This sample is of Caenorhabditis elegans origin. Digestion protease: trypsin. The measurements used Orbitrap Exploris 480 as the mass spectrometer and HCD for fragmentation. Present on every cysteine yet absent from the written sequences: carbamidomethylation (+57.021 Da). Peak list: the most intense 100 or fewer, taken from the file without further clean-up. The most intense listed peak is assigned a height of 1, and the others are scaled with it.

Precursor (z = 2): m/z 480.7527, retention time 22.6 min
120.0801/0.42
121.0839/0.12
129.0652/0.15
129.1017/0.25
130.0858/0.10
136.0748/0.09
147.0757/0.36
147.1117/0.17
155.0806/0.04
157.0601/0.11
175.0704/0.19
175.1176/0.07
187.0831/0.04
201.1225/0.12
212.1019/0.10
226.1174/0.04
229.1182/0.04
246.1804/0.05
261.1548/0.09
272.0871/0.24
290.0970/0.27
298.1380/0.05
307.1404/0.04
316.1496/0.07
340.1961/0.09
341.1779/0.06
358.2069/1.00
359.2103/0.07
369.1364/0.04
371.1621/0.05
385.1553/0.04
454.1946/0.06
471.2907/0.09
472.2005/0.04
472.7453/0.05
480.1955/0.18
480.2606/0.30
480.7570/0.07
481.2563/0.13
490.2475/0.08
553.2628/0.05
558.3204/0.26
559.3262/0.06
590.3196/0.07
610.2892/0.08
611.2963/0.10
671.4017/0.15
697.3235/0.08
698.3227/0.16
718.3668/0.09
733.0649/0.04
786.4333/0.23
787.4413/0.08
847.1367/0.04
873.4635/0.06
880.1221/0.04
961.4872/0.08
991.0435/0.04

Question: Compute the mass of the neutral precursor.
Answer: Using (m/z − 1.00728) × 2, the mass is 959.491 Da.

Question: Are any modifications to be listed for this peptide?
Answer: No.

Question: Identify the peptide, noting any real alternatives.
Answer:
1. SSDLSIPNK | 0.99

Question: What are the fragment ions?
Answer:
147.1117	y1
261.1548	y2
358.2069	y3
471.2907	y4
558.3204	y5
671.4017	y6
786.4333	y7
873.4635	y8
175.0704	b2
290.0970	b3
129.1017	y1-H2O
130.0858	y1-NH3
340.1961	y3-H2O
341.1779	y3-NH3
157.0601	b2-H2O
272.0871	b3-H2O
472.2005	b5-H2O
147.0757	a2
201.1225	LS internal
212.1019	PN internal
229.1182	DL internal
298.1380	SDL-H2O internal
316.1496	SDL internal
359.2103	y3 isotope
559.3262	y5 isotope
787.4413	y7 isotope